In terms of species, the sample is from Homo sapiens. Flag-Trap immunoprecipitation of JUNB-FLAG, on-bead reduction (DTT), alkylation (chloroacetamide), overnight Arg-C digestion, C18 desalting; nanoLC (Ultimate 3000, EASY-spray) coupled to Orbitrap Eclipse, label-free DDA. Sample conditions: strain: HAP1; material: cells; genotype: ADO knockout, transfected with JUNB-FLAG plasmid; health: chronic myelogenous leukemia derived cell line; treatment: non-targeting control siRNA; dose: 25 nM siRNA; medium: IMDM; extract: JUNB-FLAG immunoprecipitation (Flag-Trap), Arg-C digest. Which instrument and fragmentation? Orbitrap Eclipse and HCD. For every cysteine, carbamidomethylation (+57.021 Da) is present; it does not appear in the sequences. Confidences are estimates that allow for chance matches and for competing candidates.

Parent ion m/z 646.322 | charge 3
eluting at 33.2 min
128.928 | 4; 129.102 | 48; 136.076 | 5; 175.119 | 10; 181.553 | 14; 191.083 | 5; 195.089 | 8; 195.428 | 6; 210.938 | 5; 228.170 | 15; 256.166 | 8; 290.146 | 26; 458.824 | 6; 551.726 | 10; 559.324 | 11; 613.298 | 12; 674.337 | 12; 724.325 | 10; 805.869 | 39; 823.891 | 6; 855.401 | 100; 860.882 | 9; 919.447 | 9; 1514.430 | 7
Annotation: y1 175.119, y2 290.146, y12^2 805.869, y13^2 855.401, y14^2 919.447, y14^3 613.298, b2 228.170, y8-NH3^2 551.726, Imm-Y 136.076
Peptide: VKVYTLNEDRQWDDR
Reliability: strong
Other possibilities: -
Molecular formula: C84H129N25O28
Matched intensity: 59%
Backbone bonds with an ion: 5 of 14
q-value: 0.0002
Precursor neutral mass: 1935.944 Da
Stretches of unproven order: Y4-D13